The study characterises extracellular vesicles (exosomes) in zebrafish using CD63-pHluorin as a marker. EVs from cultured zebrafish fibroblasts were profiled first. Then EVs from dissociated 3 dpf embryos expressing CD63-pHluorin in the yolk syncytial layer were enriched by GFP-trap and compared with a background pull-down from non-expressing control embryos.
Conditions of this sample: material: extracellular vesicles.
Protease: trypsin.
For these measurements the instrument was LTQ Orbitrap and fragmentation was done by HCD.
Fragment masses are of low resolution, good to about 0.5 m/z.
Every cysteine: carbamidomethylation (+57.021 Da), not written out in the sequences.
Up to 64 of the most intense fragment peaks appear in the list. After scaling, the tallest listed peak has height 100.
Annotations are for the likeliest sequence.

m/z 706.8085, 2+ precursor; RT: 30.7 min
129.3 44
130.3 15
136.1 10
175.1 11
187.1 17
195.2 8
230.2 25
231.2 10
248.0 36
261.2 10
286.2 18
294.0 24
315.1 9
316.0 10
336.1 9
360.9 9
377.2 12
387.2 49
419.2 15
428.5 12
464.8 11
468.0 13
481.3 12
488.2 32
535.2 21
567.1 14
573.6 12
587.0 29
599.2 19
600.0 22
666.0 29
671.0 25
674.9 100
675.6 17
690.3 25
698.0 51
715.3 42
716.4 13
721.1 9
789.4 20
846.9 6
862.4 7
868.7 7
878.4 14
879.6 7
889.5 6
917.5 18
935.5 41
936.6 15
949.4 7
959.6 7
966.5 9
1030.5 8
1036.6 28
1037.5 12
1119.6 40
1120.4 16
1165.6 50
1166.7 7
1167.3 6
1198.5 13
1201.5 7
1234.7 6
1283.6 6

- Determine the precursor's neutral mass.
  The expression (m/z − 1.00728) × 2 evaluates to 1411.602 Da.

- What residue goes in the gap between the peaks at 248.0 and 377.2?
  A residue mass of 129.0, that of glutamate (E), matches the observed gap of 129.2.

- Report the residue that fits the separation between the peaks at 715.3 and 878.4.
  Gap 163.1: tyrosine (Y), residue mass 163.1.

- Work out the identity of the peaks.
  698.0 is precursor-H2O^2 | 1165.6 is y(10) | 387.2 is y(3) | 715.3 is y(6) | 935.5 is y(8) | 248.0 is b(2) | 488.2 is y(4) | 1036.6 is y(9) | 535.2 is b(5) | 936.6 is y(8)+i | 878.4 is y(7) | 716.4 is y(6)+i | 377.2 is b(3) | 1037.5 is y(9)+i | 175.1 is y(1) | 136.1 is Imm-Y | 1166.7 is y(10)+i

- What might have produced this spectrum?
  SCETGYQVTPDR
Assignment confidence: 0.99
Also possible: none

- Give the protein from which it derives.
  Fibrillin-2b isoform X2 (fbn2b, A0AC58IF03), residues 1186 to 1197 (other genes whose proteins hold it: 1).